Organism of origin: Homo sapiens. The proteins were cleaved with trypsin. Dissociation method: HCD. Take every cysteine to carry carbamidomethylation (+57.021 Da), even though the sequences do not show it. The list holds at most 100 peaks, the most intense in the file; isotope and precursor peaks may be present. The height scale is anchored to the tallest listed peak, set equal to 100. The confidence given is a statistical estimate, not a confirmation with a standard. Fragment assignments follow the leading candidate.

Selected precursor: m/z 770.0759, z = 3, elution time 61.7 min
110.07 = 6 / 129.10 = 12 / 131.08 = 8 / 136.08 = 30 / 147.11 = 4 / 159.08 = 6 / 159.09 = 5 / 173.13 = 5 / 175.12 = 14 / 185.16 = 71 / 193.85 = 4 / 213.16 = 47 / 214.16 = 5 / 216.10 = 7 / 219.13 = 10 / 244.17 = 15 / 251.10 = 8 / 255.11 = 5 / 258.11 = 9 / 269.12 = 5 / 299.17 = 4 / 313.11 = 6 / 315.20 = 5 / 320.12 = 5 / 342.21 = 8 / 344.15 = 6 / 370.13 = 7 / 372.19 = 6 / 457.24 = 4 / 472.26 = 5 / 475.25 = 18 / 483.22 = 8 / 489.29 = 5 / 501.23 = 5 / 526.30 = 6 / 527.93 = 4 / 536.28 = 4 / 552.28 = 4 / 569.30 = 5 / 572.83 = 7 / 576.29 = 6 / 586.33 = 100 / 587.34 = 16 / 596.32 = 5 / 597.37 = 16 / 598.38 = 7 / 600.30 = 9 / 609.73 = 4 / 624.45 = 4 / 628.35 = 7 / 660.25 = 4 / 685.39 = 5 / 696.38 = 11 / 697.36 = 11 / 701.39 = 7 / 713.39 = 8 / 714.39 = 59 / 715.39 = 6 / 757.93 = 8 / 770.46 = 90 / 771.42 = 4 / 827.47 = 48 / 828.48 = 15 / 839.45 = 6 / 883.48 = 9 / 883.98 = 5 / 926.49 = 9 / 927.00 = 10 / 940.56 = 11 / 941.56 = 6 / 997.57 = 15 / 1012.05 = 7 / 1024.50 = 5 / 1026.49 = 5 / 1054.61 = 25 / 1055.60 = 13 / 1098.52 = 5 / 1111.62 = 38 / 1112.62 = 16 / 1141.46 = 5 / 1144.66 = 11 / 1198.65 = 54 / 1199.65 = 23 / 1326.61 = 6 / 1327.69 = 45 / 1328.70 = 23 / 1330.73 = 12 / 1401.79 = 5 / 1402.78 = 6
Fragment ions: 147.11 -> y1 +K; 244.17 -> y2 +P; 315.20 -> y3 +A; 597.37 -> y6 +PGK; 1144.66 -> y10; 572.83 -> y10++; 1330.73 -> y11 +W; 1401.79 -> y12 +A; 701.39 -> y12++; 757.93 -> y13++ +L; 839.45 -> y14++ +Y; 926.49 -> y16++ +SS; 159.08 -> b2 +AS; 344.15 -> b4 +QG; 457.24 -> b5 +I; 129.10 -> y1-H2O; 269.12 -> b3-H2O; 1024.50 -> b19-NH3++; 131.08 -> a2; 136.08 -> imm. Y; 159.09 -> imm. W; 598.38 -> y6 isotope; 927.00 -> y16++ isotope
Peptide call: ASQGISSYLAWYQQKPGKAPK (secure)
PTMs: none; Chemical formula: C106H162N28O30; Monoisotopic mass: 2307.2012 Da; Error: +2.0 ppm; Intensity explained: 17%; Cleavages seen: 12 of 20; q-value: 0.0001; Neutral mass: 2307.206 Da; Stretches of unproven order: A1-S2, Q3-G4, Y12-K15, P16-K18